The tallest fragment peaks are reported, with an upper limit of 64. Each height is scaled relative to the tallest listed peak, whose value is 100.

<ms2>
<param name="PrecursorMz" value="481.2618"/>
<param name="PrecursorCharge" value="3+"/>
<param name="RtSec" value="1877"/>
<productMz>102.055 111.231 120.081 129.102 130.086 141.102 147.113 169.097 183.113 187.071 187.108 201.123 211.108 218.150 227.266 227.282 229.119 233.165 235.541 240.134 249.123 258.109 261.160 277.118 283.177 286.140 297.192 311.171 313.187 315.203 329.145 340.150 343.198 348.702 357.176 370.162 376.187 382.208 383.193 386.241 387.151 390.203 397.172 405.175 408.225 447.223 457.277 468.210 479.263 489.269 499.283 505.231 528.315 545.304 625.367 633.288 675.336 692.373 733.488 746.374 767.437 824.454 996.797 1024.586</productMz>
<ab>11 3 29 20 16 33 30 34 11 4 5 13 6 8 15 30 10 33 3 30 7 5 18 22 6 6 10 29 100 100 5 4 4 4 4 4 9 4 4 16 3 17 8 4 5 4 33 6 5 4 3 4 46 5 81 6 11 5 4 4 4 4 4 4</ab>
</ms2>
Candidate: IFEVEGAAPAAAPAK [99%]
Monoisotopic mass: 1440.7613 Da; Precursor error: +1.6 ppm; Matched intensity: 84%; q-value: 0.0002; Measured neutral mass: 1440.764 Da; Termini: one end was not made by the enzyme; Residues whose order the peaks leave open: I1-F2, E5-G6
Labelled peaks:
- y3+, 315.203
- y7++, 313.187
- y7+, 625.367
- y6+, 528.315
- int AP, 169.097
- int AP-CO, 141.102
- y5+, 457.277
- a2+, 233.165
- int AAP, 240.134
- y1+, 147.113
- int AAPA, 311.171
- imm(F), 120.081
- int FE, 277.118
- y1-H2O+, 129.102
- b2+, 261.160
- b3+, 390.203
- y1-NH3+, 130.086
- y4+, 386.241
- y2-NH3+, 201.123
- b6+, 675.336
- imm(E), 102.055
- int EV, 229.119
- y3-H2O+, 297.192
- int FEV, 376.187
- y2+, 218.150
- int FE-CO, 249.123
- int VEG, 286.140
- int EV-H2O, 211.108
- int EGA, 258.109
- int EGAA, 329.145
- int PAAAPA, 479.263
- int PAAAP, 408.225
- int FEVE, 505.231
- y9+, 767.437
- b4+, 489.269
- int EG, 187.071
- int VEGA, 357.176
- b7+, 746.374

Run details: The sample was digested using trypsin. Precursors were fragmented using HCD.